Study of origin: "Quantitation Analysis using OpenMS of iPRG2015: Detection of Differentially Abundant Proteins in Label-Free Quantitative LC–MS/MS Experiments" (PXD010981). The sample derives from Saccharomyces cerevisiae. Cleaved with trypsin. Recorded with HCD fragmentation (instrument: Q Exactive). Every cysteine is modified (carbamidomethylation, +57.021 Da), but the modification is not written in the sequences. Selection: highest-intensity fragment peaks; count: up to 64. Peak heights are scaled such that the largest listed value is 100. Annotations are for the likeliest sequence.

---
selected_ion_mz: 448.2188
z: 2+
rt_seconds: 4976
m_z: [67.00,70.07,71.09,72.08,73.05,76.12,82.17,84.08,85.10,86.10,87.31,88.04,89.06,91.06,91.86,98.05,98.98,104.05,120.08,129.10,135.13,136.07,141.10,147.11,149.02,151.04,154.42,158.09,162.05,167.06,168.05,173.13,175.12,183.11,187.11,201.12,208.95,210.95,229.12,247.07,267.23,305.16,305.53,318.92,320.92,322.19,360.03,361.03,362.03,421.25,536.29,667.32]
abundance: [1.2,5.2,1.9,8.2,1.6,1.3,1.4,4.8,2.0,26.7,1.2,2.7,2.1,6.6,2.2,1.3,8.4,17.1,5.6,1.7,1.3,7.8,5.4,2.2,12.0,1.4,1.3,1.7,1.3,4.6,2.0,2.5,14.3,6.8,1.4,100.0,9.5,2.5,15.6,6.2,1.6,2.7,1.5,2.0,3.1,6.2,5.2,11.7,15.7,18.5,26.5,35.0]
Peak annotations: 72.08: V immonium | 86.10: L/I immonium | 88.04: a1 | 104.05: M immonium | 120.08: F immonium | 158.09: y1-NH3 | 175.12: y1 | 201.12: a2 | 229.12: b2 | 247.07: internal-MD | 305.16: y2-NH3 | 322.19: y2 | 421.25: y3 | 536.29: y4 | 667.32: y5
What it could be:
* DLMDVFR	99%
Modified residues: none | Error: -4.3 ppm | Matched intensity: 66% | Backbone bonds with an ion: 5 of 6 | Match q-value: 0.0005 | From protein: Midasin (MDN1, Q12019) | Position in protein: 2661-2667 | Organism: Saccharomyces cerevisiae | Measured neutral mass: 894.423 Da | Order not shown by the fragments: D1-L2